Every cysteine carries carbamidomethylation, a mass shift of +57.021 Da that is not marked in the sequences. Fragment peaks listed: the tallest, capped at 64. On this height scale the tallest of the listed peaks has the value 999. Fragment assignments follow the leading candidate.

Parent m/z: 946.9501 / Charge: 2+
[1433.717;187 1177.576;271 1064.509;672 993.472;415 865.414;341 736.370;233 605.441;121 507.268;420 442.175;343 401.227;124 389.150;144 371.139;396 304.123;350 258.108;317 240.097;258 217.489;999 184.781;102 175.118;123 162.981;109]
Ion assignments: 175.118 (y1 +R); 507.268 (y4 +GFQ); 736.370 (y6 +TQ); 865.414 (y7 +E); 993.472 (y8 +Q); 1064.509 (y9 +A); 1177.576 (y10 +L); 1433.717 (y12 +QQ); 258.108 (b2 +EQ); 389.150 (b3 +M); 240.097 (b2-H2O); 371.139 (b3-H2O); 442.175 (b4-H2O)
Possible sequences:
* EQMAQQLAQETQGFQR: 99%
Mods: none | Formula: C78H125N25O28S | Protein match: Plectin (PLEC, A0A3Q1MRS3) | Measured neutral mass: 1891.886 Da | Residues the ladder does not order: E1-Q2, T11-Q12, G13-Q15

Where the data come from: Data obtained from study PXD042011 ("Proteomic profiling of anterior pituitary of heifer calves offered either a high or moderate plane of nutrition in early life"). The sample is from Bos taurus. Experimental condition: material: anterior pituitary; time: 21 weeks of age. Digestion: trypsin. Spectra from Q Exactive HF, fragmentation method HCD.